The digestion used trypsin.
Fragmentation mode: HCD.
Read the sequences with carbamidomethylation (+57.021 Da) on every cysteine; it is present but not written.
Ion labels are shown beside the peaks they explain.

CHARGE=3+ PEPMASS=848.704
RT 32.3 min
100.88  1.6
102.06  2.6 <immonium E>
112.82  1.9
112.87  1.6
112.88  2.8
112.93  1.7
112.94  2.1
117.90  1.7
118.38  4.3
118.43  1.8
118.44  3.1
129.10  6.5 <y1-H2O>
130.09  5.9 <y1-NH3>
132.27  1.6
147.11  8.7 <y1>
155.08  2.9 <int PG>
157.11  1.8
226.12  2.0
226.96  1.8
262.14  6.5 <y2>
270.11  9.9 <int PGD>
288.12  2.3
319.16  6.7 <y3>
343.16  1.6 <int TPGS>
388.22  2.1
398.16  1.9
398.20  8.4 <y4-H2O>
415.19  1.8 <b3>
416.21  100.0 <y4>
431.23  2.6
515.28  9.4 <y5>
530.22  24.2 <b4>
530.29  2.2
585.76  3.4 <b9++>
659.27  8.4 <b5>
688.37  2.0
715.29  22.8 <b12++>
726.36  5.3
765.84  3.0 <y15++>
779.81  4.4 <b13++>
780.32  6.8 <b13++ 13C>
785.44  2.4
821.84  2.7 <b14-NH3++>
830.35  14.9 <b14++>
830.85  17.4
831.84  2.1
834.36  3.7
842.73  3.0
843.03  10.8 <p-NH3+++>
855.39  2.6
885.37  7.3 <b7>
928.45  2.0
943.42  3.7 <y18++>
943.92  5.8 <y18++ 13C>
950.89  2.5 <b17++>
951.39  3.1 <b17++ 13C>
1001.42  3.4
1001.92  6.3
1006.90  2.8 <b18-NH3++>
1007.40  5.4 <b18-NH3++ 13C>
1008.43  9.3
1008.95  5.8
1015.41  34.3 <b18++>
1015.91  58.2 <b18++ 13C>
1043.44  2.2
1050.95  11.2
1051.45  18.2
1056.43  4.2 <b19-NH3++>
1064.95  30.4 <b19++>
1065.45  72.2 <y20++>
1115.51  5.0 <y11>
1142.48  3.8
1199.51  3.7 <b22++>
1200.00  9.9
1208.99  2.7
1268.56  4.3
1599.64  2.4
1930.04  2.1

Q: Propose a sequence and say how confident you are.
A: {"REEDEPEERSGDETPGSEVPGDK": "99%"}

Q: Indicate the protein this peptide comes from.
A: Heterogeneous nuclear ribonucleoprotein U-like protein 2 (HNRNPUL2, Q1KMD3), residues 152 to 174.

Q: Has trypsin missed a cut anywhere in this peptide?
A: Missed cleavage count: 2; located after R1 and R9.